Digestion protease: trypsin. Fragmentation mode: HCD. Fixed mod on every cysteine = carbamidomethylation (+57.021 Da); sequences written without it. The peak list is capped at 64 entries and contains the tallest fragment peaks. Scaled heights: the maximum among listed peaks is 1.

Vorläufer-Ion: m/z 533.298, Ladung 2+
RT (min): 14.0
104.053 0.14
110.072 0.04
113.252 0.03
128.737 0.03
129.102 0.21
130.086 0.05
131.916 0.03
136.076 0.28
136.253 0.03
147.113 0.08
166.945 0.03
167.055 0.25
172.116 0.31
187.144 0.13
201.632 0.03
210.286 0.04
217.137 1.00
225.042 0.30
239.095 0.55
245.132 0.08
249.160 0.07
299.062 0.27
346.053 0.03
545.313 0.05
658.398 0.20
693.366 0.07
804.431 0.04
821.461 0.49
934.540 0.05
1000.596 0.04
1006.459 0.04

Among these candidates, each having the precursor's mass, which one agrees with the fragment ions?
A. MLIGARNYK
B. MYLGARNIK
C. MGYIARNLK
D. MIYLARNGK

D, that is, MIYLARNGK. Matched b and y ions per candidate: 4 for A, 3 for B, 2 for C and 6 for D.

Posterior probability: 99%
Interpreted peaks:
* 104.05 = immonium M
* 129.10 = y1-18
* 130.09 = y1-17
* 136.08 = immonium Y
* 147.11 = y1
* 217.14 = a2
* 245.13 = b2
* 545.31 = y5
* 658.40 = y6
* 804.43 = y7-17
* 821.46 = y7
* 934.54 = y8